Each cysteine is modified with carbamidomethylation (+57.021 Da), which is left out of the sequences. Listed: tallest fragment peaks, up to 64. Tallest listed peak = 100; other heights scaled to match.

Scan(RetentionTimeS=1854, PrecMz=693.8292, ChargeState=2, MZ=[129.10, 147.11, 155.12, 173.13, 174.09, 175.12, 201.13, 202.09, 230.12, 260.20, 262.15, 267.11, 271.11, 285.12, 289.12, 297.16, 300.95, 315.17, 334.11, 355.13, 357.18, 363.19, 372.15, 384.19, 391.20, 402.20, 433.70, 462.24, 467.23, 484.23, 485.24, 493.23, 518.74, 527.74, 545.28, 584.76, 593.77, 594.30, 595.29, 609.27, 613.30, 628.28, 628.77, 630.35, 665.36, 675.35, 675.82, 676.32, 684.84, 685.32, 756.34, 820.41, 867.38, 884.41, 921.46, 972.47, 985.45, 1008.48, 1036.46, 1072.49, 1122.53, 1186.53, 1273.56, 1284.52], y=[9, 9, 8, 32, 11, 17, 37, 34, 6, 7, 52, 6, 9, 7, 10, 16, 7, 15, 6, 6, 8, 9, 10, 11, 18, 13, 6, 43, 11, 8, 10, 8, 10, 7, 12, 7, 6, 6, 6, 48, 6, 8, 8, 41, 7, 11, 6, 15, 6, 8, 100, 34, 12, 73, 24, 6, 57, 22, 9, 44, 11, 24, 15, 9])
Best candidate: LSNSTQFM(ox)AESR
Confidence in the match: secure, 99%
PTMs: oxidation on M8 | Calculated monoisotopic mass: 1385.6245 Da | Error: +13.9 ppm | Bonds covered: 11 of 11 | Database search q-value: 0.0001 | Protein match: Peptide chain release factor 3 (prfC, A0AAW9K0V8) | Organism: Carnobacterium maltaromaticum | Observed mass: 1385.644 Da | Residues whose order the peaks leave open: none
Explained peaks:
m/z 175.12: y1 +R
m/z 262.15: y2 +S
m/z 391.20: y3 +E
m/z 462.24: y4 +A
m/z 609.27: y5 +M(ox)
m/z 756.34: y6 +F
m/z 884.41: y7 +Q
m/z 985.45: y8 +T
m/z 493.23: y8++
m/z 1072.49: y9 +S
m/z 1186.53: y10 +N
m/z 593.77: y10++
m/z 1273.56: y11 +S
m/z 201.13: b2 +LS
m/z 315.17: b3 +N
m/z 402.20: b4 +S
m/z 545.28: y5-CH4SO
m/z 820.41: y7-CH4SO
m/z 867.38: y7-NH3
m/z 433.70: y7-H2O++
m/z 921.46: y8-CH4SO
m/z 484.23: y8-H2O++
m/z 1008.48: y9-CH4SO
m/z 527.74: y9-H2O++
m/z 1122.53: y10-CH4SO
m/z 584.76: y10-H2O++
m/z 628.28: y11-H2O++
m/z 628.77: y11-NH3++
m/z 297.16: b3-H2O
m/z 384.19: b4-H2O
m/z 485.24: b5-H2O
m/z 613.30: b6-H2O
m/z 173.13: a2
m/z 685.32: precursor-NH3++
m/z 174.09: internal SN-CO
m/z 202.09: internal SN
m/z 230.12: internal TQ
m/z 271.11: internal SNS-H2O
m/z 289.12: internal SNS

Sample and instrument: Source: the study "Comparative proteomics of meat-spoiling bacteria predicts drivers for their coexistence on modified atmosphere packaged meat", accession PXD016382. Experimental condition: material: bacterial cells; medium: meat simulation medium; time: exponential growth phase. The digestion used trypsin. Mass spectrometer: Q Exactive HF-X. Fragmentation method: HCD.